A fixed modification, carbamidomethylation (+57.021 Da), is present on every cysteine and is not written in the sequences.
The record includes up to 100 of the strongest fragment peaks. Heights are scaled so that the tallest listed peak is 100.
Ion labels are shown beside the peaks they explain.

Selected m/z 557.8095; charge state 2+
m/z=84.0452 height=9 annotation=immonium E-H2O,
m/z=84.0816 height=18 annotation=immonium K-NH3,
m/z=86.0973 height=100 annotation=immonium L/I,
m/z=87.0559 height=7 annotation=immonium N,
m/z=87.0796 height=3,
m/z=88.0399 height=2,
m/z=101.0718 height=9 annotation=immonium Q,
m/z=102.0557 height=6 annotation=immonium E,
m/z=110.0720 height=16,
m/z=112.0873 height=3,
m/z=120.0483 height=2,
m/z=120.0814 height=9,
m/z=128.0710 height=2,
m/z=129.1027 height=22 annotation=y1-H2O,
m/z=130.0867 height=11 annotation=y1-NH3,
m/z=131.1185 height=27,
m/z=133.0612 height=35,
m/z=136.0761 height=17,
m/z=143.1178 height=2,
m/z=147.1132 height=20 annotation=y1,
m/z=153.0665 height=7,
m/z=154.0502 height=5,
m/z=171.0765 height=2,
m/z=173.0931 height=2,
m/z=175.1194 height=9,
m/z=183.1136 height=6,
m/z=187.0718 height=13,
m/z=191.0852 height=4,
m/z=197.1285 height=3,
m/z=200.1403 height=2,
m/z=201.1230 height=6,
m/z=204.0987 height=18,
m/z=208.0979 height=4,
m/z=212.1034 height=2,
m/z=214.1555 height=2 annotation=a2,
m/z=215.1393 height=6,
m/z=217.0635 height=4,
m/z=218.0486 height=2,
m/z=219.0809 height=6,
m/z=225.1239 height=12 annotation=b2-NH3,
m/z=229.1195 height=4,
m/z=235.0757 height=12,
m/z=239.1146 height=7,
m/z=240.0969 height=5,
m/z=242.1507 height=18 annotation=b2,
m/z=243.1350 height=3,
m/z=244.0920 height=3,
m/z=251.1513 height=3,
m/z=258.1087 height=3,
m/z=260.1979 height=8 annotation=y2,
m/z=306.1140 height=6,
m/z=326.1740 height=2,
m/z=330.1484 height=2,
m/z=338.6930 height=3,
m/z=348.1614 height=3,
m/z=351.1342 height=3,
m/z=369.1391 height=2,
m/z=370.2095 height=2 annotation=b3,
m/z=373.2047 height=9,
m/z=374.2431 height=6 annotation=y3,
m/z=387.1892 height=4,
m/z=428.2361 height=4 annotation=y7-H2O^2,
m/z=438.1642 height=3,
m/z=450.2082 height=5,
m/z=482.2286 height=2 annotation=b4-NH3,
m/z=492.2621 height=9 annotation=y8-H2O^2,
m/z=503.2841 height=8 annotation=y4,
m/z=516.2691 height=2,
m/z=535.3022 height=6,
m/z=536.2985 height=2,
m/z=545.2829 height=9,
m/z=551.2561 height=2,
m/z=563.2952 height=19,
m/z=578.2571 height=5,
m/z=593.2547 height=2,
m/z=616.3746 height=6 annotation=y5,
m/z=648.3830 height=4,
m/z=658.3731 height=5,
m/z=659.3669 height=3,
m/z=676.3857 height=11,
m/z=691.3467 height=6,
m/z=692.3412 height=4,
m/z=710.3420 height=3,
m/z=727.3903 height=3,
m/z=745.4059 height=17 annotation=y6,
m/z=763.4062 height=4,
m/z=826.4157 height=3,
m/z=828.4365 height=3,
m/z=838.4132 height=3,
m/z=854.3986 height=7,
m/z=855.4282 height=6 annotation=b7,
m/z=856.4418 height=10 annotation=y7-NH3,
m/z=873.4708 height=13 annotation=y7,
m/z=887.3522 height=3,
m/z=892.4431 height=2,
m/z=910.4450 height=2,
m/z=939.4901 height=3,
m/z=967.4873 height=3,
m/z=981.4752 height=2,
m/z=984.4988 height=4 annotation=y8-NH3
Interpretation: LQQEIENLK (confidence 98%)
Elemental formula: C48H83N13O17
Calculated monoisotopic mass: 1113.6030 Da
Mass error: +1.3 ppm
Explained intensity: 44%
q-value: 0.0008
Observed mass: 1113.604 Da
Residues whose order the peaks leave open: L1-Q2

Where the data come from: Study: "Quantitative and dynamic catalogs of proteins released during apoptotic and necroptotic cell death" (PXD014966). Source species: Homo sapiens. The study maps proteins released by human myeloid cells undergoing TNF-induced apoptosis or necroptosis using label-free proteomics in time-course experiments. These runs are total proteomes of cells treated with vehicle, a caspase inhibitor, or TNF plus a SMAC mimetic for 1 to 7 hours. Experimental condition: time: 3 h; method: label-free. Proteins were cut into peptides with trypsin. The spectra were recorded with HCD fragmentation.